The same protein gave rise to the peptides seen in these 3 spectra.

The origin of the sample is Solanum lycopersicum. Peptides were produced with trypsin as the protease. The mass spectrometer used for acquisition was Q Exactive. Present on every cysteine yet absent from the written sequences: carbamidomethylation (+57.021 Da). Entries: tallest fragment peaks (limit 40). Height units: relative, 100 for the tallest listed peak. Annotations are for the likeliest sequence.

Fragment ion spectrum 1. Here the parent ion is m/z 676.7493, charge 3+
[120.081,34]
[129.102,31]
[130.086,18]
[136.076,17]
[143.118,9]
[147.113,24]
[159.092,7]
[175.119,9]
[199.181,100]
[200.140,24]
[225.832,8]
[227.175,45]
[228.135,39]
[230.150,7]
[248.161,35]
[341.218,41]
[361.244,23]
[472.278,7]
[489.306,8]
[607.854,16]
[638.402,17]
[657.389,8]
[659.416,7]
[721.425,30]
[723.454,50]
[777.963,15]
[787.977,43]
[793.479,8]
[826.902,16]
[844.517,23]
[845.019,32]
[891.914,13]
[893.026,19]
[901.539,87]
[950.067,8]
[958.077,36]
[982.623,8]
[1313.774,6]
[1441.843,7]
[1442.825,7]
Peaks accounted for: y1-H2O 129.102 | y1-NH3 130.086 | y1 147.113 | a2 199.181 | internal LN-CO 200.140 | b2 227.175 | internal LN 228.135 | y2-H2O 230.150 | y2 248.161 | b3 341.218 | y3 361.244 | y4-NH3 472.278 | y4 489.306 | y11 2+ 638.402 | y6 659.416 | y13 2+ 723.454 | y14 2+ 787.977 | y15 2+ 844.517 | y15 2+ isotope 845.019 | y16-NH3 2+ 893.026 | y16 2+ 901.539 | y17 2+ 958.077 | y9 982.623
Best candidate: ILNLEGLHRPLLAVQLTK
Match probability: 99%
Could also be: none found

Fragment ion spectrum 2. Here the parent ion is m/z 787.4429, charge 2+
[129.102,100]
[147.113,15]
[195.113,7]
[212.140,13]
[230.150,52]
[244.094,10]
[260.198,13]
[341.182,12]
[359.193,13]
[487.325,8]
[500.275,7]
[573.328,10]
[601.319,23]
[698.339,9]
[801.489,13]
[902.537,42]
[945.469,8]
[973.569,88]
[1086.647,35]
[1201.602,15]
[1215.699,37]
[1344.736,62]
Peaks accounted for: y1-H2O 129.102 | y1 147.113 | b2-H2O 212.140 | b2 230.150 | y2 260.198 | b3-H2O 341.182 | b3 359.193 | y4 487.325 | internal KEEI 500.275 | a5 573.328 | b5 601.319 | y7 801.489 | y8 902.537 | y9 973.569 | y10 1086.647 | b11 1201.602 | y11 1215.699 | y12 1344.736
Best candidate: TKEEIATTNVNILK
Match probability: 99%
Could also be: none found

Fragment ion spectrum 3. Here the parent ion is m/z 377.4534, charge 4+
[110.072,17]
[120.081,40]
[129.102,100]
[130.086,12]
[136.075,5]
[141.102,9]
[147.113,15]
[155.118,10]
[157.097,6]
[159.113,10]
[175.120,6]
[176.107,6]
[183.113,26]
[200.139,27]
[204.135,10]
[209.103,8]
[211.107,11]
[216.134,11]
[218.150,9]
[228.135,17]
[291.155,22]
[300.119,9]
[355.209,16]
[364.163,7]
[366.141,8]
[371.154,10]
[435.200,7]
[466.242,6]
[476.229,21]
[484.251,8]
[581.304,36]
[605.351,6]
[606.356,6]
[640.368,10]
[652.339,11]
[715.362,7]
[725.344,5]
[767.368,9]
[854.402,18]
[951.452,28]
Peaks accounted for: imm. H 110.072 | y1-H2O 129.102 | y1-NH3 130.086 | y1 147.113 | a2 200.139 | internal HA 209.103 | b2-NH3 211.107 | internal SK 216.134 | y2 218.150 | b2 228.135 | y5 2+ 291.155 | internal PSD 300.119 | y3 355.209 | internal PEH 364.163 | internal PSDA 371.154 | internal APEH 435.200 | y4-H2O 466.242 | y9 2+ 476.229 | y4 484.251 | y5 581.304 | y6 652.339 | y7 767.368 | y8 854.402 | y9 951.452
Best candidate: LNLSKPSDAPEHAK
Match probability: 99%
Could also be: none found

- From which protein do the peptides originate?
  Alcohol acyl transferase (AAT2, K4BF05).

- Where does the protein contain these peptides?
  TKEEIATTNVNILK (2-15), ILNLEGLHRPLLAVQLTK (136-153), LNLSKPSDAPEHAK (209-222).

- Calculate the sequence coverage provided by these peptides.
  10% of the protein: 46 of 452 residues.